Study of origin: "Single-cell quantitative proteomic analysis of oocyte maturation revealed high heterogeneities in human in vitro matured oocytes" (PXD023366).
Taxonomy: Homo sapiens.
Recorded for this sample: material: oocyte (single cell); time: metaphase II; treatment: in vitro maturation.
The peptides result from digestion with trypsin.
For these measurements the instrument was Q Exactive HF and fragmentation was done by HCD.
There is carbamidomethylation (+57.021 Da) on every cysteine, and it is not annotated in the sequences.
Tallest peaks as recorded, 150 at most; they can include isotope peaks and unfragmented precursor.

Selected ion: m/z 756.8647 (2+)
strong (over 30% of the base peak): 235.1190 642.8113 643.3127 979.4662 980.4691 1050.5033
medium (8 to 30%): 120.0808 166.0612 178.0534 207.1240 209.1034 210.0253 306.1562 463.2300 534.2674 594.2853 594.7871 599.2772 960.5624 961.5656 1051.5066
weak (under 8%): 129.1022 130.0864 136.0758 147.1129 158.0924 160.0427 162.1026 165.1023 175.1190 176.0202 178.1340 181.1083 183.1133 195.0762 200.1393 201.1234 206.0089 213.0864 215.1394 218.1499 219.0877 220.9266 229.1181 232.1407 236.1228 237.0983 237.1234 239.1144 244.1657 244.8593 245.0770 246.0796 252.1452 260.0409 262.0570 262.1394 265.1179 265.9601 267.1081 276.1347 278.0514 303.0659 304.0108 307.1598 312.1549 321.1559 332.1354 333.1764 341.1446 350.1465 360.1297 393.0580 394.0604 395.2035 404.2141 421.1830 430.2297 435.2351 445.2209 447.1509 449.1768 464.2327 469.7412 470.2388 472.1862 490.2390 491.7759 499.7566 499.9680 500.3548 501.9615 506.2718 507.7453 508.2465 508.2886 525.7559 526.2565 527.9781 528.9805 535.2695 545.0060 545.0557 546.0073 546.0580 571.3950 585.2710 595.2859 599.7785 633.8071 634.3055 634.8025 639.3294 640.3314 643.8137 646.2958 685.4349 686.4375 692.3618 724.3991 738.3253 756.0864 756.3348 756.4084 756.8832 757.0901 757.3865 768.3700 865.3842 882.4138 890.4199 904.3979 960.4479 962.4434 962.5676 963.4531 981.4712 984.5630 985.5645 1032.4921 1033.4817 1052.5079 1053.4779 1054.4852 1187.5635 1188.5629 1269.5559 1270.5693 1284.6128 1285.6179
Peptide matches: {"IDPHAPNEMLYGR": "confident"}
Mass error: -2.8 ppm
Intensity explained: 69%
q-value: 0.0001
From protein: Glutathione S-transferase LANCL1 (LANCL1, O43813)
Protein's organism: Homo sapiens
Observed mass: 1511.715 Da
Explained peaks: 136.0758 [immonium Y], 158.0924 [y1-NH3], 175.1190 [y1], 181.1083 [int HA-CO], 201.1234 [a2], 207.1240 [int PH-CO], 209.1034 [int HA], 213.0864 [int DP], 229.1181 [b2], 232.1407 [y2], 235.1190 [int PH], 236.1228 [int PH iso1], 306.1562 [int PHA], 307.1598 [int PHA iso1], 341.1446 [int PNE], 350.1465 [int DPH], 395.2035 [y3], 421.1830 [int DPHA], 435.2351 [a4], 445.2209 [b4-H2O], 463.2300 [b4], 464.2327 [b4 iso1], 472.1862 [int PNEM], 490.2390 [y8^2], 506.2718 [a5], 508.2886 [y4], 525.7559 [y9^2], 526.2565 [y9^2 iso1], 534.2674 [b5], 535.2695 [b5 iso1], 585.2710 [int PNEML], 594.2853 [y10^2], 594.7871 [y10^2 iso1], 595.2859 [y10^2 iso2], 633.8071 [y11-H2O^2], 634.3055 [y11-H2O^2 iso1], 634.8025 [y11-H2O^2 iso2], 639.3294 [y5], 640.3314 [y5 iso1], 642.8113 [y11^2], 643.3127 [y11^2 iso1], 643.8137 [y11^2 iso2], 646.2958 [int PHAPNE], 768.3700 [y6], 865.3842 [y7-NH3], 882.4138 [y7], 962.4434 [y8-NH3], 963.4531 [y8-NH3 iso1], 979.4662 [y8], 980.4691 [y8 iso1], 981.4712 [y8 iso2], 1032.4921 [y9-H2O], 1033.4817 [y9-NH3], 1050.5033 [y9], 1051.5066 [y9 iso1], 1052.5079 [y9 iso2], 1187.5635 [y10], 1188.5629 [y10 iso1], 1284.6128 [y11], 1285.6179 [y11 iso1]